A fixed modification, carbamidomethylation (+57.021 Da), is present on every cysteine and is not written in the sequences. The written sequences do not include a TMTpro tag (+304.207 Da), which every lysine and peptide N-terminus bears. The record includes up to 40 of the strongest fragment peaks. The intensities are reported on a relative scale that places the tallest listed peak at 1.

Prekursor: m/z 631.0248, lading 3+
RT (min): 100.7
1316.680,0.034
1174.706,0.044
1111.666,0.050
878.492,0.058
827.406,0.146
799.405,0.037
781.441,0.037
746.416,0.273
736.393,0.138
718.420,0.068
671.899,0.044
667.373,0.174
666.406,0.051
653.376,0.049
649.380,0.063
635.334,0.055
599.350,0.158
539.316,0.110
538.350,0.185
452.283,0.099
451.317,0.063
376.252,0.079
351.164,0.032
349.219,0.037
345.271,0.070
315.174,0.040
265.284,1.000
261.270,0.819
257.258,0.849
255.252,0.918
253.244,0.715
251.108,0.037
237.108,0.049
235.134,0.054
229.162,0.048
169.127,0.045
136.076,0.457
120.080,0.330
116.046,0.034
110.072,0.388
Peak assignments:
y1+ +K 451.32
y2+ +S 538.35
y3+ +Q 666.41
b1+ +A 376.25
b2+ +Y 539.32
b3+ +Q 667.37
b4+ +C 827.41
y3-NH3+ 649.38
a4+ 799.41
imm(Y) 136.08
Best hit: AYQCVVSLQSK
Assignment confidence: 0.99
Mods: only the fixed ones; Molecular formula: C71[13C]14H141N17[15N]4O24S; Mass error: -0.2 ppm; Intensity explained: 17%
Likely interfering peptide: FFFHEPQDSK, charge 3, m/z 630.67; its peaks: b2+ 599.35, y3+ 653.38, b3+ 746.42, y4+ 781.44, y5+ 878.49

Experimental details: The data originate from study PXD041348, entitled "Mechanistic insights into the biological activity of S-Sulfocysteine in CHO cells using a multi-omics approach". Species of origin: Cricetulus griseus. Recorded for this sample: run type: fraction series; strain: CHO-K1 GS; material: cells; extract: tryptic peptides, high pH reversed-phase fraction; fraction: fraction 3. The digesting enzyme was trypsin. Data were collected on timsTOF Pro.